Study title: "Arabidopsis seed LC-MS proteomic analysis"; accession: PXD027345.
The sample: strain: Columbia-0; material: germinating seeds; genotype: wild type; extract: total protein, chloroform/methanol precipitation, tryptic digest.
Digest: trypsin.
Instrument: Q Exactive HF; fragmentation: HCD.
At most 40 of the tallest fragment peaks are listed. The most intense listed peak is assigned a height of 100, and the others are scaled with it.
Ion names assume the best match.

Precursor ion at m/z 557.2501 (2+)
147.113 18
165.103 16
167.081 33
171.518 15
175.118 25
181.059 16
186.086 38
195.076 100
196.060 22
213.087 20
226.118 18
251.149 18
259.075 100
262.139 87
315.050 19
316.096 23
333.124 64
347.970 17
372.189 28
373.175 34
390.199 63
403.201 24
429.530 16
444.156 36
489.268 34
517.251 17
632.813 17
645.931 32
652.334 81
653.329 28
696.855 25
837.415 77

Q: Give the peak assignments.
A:
y1 +K 147.113
y2 +D 262.139
y3 +Q 390.199
y4 +V 489.268
y5 +Y 652.334
y7 +GQ 837.415
y3-H2O 372.189
y3-NH3 373.175
b2-CH4SO 213.087
b2-H2O 259.075
b3-H2O 316.096
b4-H2O 444.156
int GQ 186.086
int M[Oxidation]GQ 333.124

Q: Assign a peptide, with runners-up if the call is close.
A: EM[Oxidation]GQYVQDK (99%)

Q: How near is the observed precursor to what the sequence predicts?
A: Computed m/z 557.2477, giving +4.3 ppm error.

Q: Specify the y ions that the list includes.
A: y1, y2, y3, y4, y5 and y7.

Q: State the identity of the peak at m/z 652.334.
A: It is y5 at m/z 652.334: the last 5 residues (YVQDK), charge 1+.